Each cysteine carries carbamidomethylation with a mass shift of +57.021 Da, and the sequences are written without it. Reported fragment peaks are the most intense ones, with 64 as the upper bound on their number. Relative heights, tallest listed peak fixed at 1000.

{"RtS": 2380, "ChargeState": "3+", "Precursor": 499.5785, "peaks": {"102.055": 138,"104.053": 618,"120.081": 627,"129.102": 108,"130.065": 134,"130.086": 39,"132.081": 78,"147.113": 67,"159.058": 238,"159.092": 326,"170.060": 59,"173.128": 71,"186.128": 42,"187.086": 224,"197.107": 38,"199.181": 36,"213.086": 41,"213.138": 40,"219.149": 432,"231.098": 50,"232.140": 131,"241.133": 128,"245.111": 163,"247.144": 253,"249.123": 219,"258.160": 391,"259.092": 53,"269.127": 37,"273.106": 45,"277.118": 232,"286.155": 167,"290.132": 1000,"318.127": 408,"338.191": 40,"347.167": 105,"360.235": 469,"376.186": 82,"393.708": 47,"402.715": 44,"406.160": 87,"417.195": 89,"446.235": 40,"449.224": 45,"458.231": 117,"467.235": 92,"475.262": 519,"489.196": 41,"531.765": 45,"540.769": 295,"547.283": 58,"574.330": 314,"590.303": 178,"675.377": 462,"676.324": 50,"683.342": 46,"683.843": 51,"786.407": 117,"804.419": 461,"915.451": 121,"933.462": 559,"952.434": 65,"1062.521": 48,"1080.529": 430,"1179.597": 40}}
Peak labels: 102.06 (Imm-E) | 104.05 (Imm-M) | 120.08 (Imm-F) | 129.10 (y1-H2O) | 130.09 (y1-NH3) | 147.11 (y1) | 159.09 (Imm-W) | 213.09 (int(ET-H2O)) | 219.15 (int(VF-CO)) | 231.10 (int(ET)) | 247.14 (int(VF)) | 249.12 (int(FE-CO)) | 258.16 (int(WV-CO)) | 259.09 (int(EE)) | 277.12 (int(FE)) | 286.16 (int(WV)) | 290.13 (a2) | 318.13 (b2) | 338.19 (y6²⁺) | 360.24 (y3) | 376.19 (int(VFE)) | 393.71 (y7-H2O²⁺) | 402.72 (y7²⁺) | 406.16 (int(FEE)) | 417.20 (b3) | 458.23 (y4-NH3) | 467.24 (y8²⁺) | 475.26 (y4) | 531.77 (y9-H2O²⁺) | 540.77 (y9²⁺) | 574.33 (y5) | 590.30 (y10²⁺) | 675.38 (y6) | 683.34 (y11²⁺) | 683.84 (y11²⁺+i) | 786.41 (y7-H2O) | 804.42 (y7) | 915.45 (y8-H2O) | 933.46 (y8) | 1062.52 (y9-H2O) | 1080.53 (y9) | 1179.60 (y10)
Best candidate: MWVFEETVN[Deamidated]GRK (confidence 99%)
Mods: deamidation on N9 | Molecular formula: C67H101N17O20S | Monoisotopic mass: 1495.7130 Da | Precursor mass error: +0.5 ppm | Explained intensity: 84% | Cleavages seen: 10 of 11 | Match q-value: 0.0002 | Observed mass: 1495.714 Da | Order taken from the database: G10-R11

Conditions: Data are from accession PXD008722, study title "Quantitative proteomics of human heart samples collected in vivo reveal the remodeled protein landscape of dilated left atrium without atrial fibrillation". Biological source: Homo sapiens. Cleaved with trypsin. Spectra were recorded on Q Exactive using HCD fragmentation.